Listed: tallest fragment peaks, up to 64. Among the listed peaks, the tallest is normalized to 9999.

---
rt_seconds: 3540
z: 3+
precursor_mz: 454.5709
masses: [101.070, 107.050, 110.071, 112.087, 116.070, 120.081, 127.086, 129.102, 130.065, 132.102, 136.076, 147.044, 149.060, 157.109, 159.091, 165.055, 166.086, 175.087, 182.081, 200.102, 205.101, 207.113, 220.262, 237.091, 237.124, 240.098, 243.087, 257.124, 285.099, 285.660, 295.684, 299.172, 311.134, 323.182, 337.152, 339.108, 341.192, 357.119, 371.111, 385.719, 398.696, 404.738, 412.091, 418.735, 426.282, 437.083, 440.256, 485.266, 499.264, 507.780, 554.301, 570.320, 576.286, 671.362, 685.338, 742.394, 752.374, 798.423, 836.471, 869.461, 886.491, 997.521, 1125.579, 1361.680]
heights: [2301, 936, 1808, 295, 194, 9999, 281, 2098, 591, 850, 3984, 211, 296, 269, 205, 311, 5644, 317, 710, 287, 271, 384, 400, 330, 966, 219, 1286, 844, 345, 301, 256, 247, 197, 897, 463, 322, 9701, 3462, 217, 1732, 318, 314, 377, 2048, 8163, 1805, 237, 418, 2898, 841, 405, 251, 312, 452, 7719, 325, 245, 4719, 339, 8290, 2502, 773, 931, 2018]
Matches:
- RLYHDIAQQAF (prob. 0.99)
Molecular formula: C62H92N18O17 | Calculated mass: 1360.6888 Da | Explained intensity: 52% | Backbone bonds with an ion: 7 of 10 | Protein: Eukaryotic translation initiation factor 3 subunit A (EIF3A, Q14152) | Position in protein: 172-182 | Taxon: Homo sapiens
Peak assignments: 166.09 is y1, 237.12 is y2, 570.32 is b4, 285.66 is b4++, 685.34 is b5, 798.42 is b6, 869.46 is b7, 997.52 is b8, 499.26 is b8++, 1125.58 is b9, 127.09 is b2-NH3++, 200.10 is internal-AQ, 257.12 is internal-QQ, 101.07 is immonium Q, 110.07 is immonium H, 112.09 is immonium R-NH3, 120.08 is immonium F, 136.08 is immonium Y

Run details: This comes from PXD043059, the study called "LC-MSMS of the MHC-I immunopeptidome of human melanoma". Organism(s): Homo sapiens. Proteolytic digestion was not part of the sample preparation. Data were collected on orbitrap.